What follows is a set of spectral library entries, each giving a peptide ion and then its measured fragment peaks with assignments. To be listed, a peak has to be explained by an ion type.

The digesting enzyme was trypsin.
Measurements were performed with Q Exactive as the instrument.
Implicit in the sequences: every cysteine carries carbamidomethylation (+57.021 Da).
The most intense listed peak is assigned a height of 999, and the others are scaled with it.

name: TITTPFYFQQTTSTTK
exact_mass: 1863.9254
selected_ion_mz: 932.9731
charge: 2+
mz_array: [101.071, 120.081, 129.103, 130.086, 136.076, 147.113, 171.114, 175.108, 185.093, 187.145, 197.129, 199.109, 203.103, 215.140, 217.134, 245.129, 248.160, 257.125, 276.135, 283.144, 298.177, 311.139, 316.188, 328.167, 346.177, 349.208, 399.231, 408.193, 436.242, 439.198, 537.287, 555.260, 638.337, 683.316, 748.383, 749.364, 766.390, 811.374, 877.440, 894.442, 1023.491, 1041.527, 1187.535, 1204.583, 1351.641, 1431.682, 1448.710, 1449.702, 1549.779]
intensity_array: [82, 118, 46, 66, 76, 38, 15, 33, 283, 999, 17, 20, 33, 332, 222, 249, 60, 29, 34, 44, 207, 30, 89, 18, 35, 34, 86, 148, 57, 16, 81, 25, 124, 52, 20, 40, 91, 31, 61, 62, 15, 208, 22, 154, 70, 17, 107, 153, 18]
annotation: ["immonium Q", "immonium F", "y1-H2O", "y1-NH3", "immonium Y", "y1", "int TP-CO", "int TT-CO", "int TT-H2O", "a2", "b2-H2O", "int TP", "int TT", "b2", "int PF-CO", "int PF", "y2", "int QQ", "int FQ", "int FY-CO", "b3-H2O", "int FY", "b3", "int TPF-H2O", "int TPF", "y3", "b4-H2O", "int PFY", "y4", "int YFQ", "y5", "int PFYF", "y6", "int PFYFQ", "y7-H2O", "y7-NH3", "y7", "int PFYFQQ", "y8-NH3", "y8", "y9-H2O", "y9", "y10-NH3", "y10", "y11", "y12-NH3", "y12", "y12 M+1", "y13"]
Certainty: 99%

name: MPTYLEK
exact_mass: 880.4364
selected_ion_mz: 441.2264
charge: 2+
mz_array: [101.108, 102.056, 104.054, 129.103, 130.086, 136.076, 147.113, 171.114, 181.098, 199.108, 201.106, 215.139, 237.124, 243.134, 247.109, 249.161, 258.145, 265.119, 276.157, 277.155, 330.149, 344.161, 362.172, 378.204, 389.240, 406.198, 475.254, 552.303, 653.352, 750.406]
intensity_array: [33, 102, 999, 521, 352, 381, 356, 211, 336, 221, 31, 79, 249, 68, 25, 127, 361, 247, 309, 83, 21, 346, 326, 52, 242, 23, 84, 251, 342, 581]
annotation: ["immonium K", "immonium E", "immonium M", "y1-H2O", "y1-NH3", "immonium Y", "y1", "int PT-CO", "int PT-H2O", "int PT", "a2", "int LE-CO", "int TY-CO", "int LE", "int TY-H2O", "int YL-CO", "y2-H2O", "int TY", "y2", "int YL", "b3", "int PTY-H2O", "int PTY", "int TYL", "y3", "int YLE", "int PTYL", "y4", "y5", "y6"]
Certainty: 99%

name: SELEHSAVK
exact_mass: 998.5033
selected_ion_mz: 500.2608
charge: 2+
mz_array: [102.056, 110.072, 129.103, 130.087, 147.113, 189.088, 207.088, 215.140, 217.083, 225.099, 243.134, 246.182, 249.098, 267.109, 278.126, 296.136, 317.219, 330.167, 336.130, 354.141, 380.195, 395.205, 404.252, 425.178, 467.226, 523.299, 541.312, 568.271, 578.255, 596.266, 652.344, 665.289, 670.356, 683.301, 736.326, 754.333, 783.435]
intensity_array: [118, 433, 374, 534, 504, 999, 39, 148, 801, 167, 80, 91, 87, 144, 47, 131, 87, 68, 95, 54, 100, 131, 350, 88, 77, 70, 435, 40, 35, 92, 83, 90, 287, 95, 144, 69, 450]
annotation: ["immonium E", "immonium H", "y1-H2O", "y1-NH3", "y1", "a2", "int HS-H2O", "int EL-CO", "b2", "int HS", "int EL", "y2", "int EH-H2O", "int EH", "int HSA-H2O", "int HSA", "y3", "b3", "int EHS-H2O", "int EHS", "int LEH", "int HSAV", "y4", "int EHSA", "int LEHS", "y5-H2O", "y5", "a5", "b5-H2O", "b5", "y6-H2O", "b6-H2O", "y6", "b6", "b7-H2O", "b7", "y7"]
Certainty: 99%

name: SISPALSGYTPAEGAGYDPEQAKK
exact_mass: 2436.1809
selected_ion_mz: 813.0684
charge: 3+
mz_array: [102.055, 129.066, 130.086, 136.076, 141.103, 147.113, 157.097, 169.097, 173.128, 185.092, 187.071, 193.097, 199.108, 201.124, 221.092, 227.103, 238.118, 240.097, 256.129, 257.196, 258.108, 265.118, 270.145, 275.208, 282.181, 288.156, 298.140, 308.124, 336.120, 346.245, 355.161, 369.214, 409.171, 426.196, 474.306, 554.293, 589.299, 700.401, 815.427, 978.484, 1035.507, 1106.544, 1163.574, 1292.604, 1460.702, 1561.748]
intensity_array: [60, 31, 30, 289, 199, 48, 81, 380, 669, 153, 32, 69, 40, 328, 58, 48, 42, 41, 249, 168, 44, 32, 48, 42, 96, 83, 143, 34, 27, 34, 195, 87, 54, 102, 61, 91, 42, 999, 119, 39, 252, 48, 235, 67, 508, 28]
annotation: ["immonium E", "int GA", "y1-NH3", "immonium Y", "int PA-CO", "y1", "int SP-CO", "int PA", "a2", "int SP", "int EG", "int GY-CO", "int TP", "b2", "int GY", "int PE", "int SPA-H2O", "int EQ-H2O", "int SPA", "y2-H2O", "int EQ", "int YT", "b3-H2O", "y2", "int PAL", "b3", "int PAE", "int SGY", "int GYD", "y3", "int PEQ", "int ISPA", "int SGYT", "int PEQA", "y4", "int PEQAK", "int PALSGY", "y6", "y7", "y8", "y9", "y10", "y11", "y12", "y14", "y15"]
Certainty: 99%

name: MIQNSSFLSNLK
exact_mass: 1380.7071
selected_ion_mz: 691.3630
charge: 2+
mz_array: [104.053, 120.081, 129.103, 130.087, 147.113, 217.137, 260.198, 315.167, 357.216, 373.190, 374.240, 461.274, 574.358, 721.427, 808.459, 1009.530, 1119.583, 1120.559]
intensity_array: [228, 230, 205, 96, 173, 999, 89, 89, 53, 76, 114, 320, 187, 90, 98, 149, 87, 103]
annotation: ["immonium M", "immonium F", "y1-H2O", "y1-NH3", "y1", "a2", "y2", "int LSN", "y3-NH3", "b3", "y3", "y4", "y5", "y6", "y7", "y9", "y10-H2O", "y10-NH3"]
Certainty: 99%